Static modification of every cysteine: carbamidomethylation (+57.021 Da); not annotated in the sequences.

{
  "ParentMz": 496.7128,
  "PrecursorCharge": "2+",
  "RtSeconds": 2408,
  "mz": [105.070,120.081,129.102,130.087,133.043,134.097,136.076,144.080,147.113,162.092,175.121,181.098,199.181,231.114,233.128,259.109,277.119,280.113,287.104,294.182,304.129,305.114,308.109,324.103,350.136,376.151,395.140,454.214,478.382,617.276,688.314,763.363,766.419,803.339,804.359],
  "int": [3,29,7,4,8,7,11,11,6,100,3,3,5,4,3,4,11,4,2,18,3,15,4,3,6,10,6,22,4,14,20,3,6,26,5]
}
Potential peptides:
* [+42.0106]-FDAYCFK, 99%
Protein match: Versican core protein (VCAN, P13611)
Residues: 341-347
Precursor neutral mass: 991.411 Da
Order not shown by the fragments: none
Peak labels: 162.092 a1, 120.081 immonium F, 803.339 y6, 454.214 y3, 688.314 y5, 294.182 y2, 305.114 b2, 617.276 y4, 277.119 a2, 136.076 immonium Y, 376.151 b3, 133.043 immonium C(cam), 129.102 y1-H2O, 395.140 int AYC, 147.113 y1, 350.136 int DAY, 308.109 int CF, 280.113 int CF-CO, 130.087 y1-NH3, 324.103 int YC, 287.104 b2-H2O

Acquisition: Species sampled: Homo sapiens. The protease used was trypsin. MS/MS fragmentation: HCD.